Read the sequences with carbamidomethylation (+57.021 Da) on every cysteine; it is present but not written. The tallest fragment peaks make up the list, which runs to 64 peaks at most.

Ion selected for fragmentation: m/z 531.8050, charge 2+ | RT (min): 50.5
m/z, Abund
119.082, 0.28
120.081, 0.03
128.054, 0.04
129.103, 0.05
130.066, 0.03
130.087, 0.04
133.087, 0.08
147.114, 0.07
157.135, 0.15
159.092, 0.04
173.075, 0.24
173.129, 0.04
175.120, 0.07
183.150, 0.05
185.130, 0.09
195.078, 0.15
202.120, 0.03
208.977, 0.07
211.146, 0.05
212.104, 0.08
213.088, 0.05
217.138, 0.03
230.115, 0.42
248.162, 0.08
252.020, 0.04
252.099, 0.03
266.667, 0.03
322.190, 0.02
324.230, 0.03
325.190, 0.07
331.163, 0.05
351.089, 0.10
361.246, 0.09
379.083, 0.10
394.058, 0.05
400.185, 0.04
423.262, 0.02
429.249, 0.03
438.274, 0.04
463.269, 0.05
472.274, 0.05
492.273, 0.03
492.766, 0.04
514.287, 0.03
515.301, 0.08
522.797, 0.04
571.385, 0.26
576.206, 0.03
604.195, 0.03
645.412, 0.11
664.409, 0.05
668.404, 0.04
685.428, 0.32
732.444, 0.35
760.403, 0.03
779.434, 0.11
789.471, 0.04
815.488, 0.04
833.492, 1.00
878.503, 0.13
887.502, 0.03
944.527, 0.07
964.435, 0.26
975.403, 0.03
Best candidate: TQTSLPLFR
Reliability: 99%
Modifications: none
Elemental formula: C48H79N13O14
Theoretical neutral mass: 1061.5869 Da
Mass error: +8.0 ppm
Protein's organism: Homo sapiens
Observed mass: 1061.595 Da
Order not fixed by the main ion series: T1-Q2, P6-L7
What each peak is: 120.081 is imm. F, 175.120 is y1, 183.150 is internal-LP-CO, 202.120 is a2, 211.146 is internal-LP, 212.104 is b2-H2O, 213.088 is b2-NH3, 230.115 is b2, 266.667 is y4²⁺, 322.190 is y2, 324.230 is internal-LPL, 331.163 is b3, 400.185 is b4-H2O, 472.274 is y8-H2O²⁺, 515.301 is y4-NH3, 522.797 is prec-H2O²⁺, 645.412 is y5, 732.444 is y6, 815.488 is y7-H2O, 833.492 is y7, 944.527 is y8-NH3

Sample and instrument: The sample is from Homo sapiens. Tandem mass spectra were obtained by HCD.